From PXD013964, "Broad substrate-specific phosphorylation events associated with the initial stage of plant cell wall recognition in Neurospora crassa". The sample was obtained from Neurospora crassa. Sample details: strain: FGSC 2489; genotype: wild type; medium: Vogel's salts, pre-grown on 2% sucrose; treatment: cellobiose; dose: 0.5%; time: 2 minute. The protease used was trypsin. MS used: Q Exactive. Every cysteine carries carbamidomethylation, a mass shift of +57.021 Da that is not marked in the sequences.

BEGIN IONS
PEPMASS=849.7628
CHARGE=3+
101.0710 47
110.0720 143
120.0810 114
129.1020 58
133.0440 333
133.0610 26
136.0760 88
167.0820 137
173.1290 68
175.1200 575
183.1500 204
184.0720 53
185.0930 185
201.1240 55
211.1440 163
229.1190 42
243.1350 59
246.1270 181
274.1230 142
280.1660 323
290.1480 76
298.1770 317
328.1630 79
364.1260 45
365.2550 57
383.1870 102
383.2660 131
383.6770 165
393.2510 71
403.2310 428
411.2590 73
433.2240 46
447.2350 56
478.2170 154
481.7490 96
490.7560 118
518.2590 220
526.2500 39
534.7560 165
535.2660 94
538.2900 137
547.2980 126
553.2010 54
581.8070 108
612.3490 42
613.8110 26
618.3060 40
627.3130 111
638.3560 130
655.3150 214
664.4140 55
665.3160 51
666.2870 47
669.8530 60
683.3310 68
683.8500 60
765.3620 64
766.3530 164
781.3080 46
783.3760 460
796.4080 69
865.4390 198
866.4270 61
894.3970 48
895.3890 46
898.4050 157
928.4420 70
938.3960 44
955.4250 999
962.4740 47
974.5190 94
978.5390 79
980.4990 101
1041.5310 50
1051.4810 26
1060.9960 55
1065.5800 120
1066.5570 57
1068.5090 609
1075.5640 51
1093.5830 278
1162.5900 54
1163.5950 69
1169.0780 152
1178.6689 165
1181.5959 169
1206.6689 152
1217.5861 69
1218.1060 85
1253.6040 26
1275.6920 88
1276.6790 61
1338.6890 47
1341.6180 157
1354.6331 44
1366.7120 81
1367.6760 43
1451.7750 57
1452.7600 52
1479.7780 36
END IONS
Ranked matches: {"LPSIPRPNMSICILGDQHDIDR": "99%"}
Mods: only the fixed ones | Calculated monoisotopic mass: 2546.2734 Da | Precursor mass error: -2.7 ppm | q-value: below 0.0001 | Source protein: Large ribosomal subunit protein uL1 (crp-74, Q7RZS0) | Protein positions: 55-76 | Taxon: Neurospora crassa | Precursor neutral mass: 2546.267 Da | Order taken from the database: L1-P2, P5-R6, P7-S10
Fragment matches:
mz,ion
955.4250,y8
1068.5090,y9
175.1200,y1
783.3760,y6
403.2310,y3
133.0440,immonium C(cam)
280.1660,b3-H2O
298.1770,b3
1093.5830,b10
518.2590,y4
655.3150,y5
183.1500,a2
185.0930,internal PS
246.1270,internal IC-CO
1181.5959,y10
383.6770,y6-NH3++
534.7560,y9++
1178.6689,a11
766.3530,y6-NH3
211.1440,b2
1341.6180,y11
898.4050,y7
478.2170,y8++
1169.0780,y20++
1206.6689,b11
110.0720,immonium H
274.1230,internal IC
538.2900,b10-H2O++
167.0820,internal PS-H2O
383.2660,a4
547.2980,b10++
383.1870,y6-H2O++
1366.7120,b12
328.1630,y5++
290.1480,y2
411.2590,b4
393.2510,b4-H2O
1163.5950,y10-H2O
683.3310,internal PRPNMS
173.1290,internal SI-CO
765.3620,y6-H2O
683.8500,b12++
664.4140,b6
201.1240,internal SI
1075.5640,b10-H2O
101.0710,immonium Q
938.3960,y8-NH3
229.1190,internal DI
526.2500,y9-NH3++
1479.7780,b13
1051.4810,y9-NH3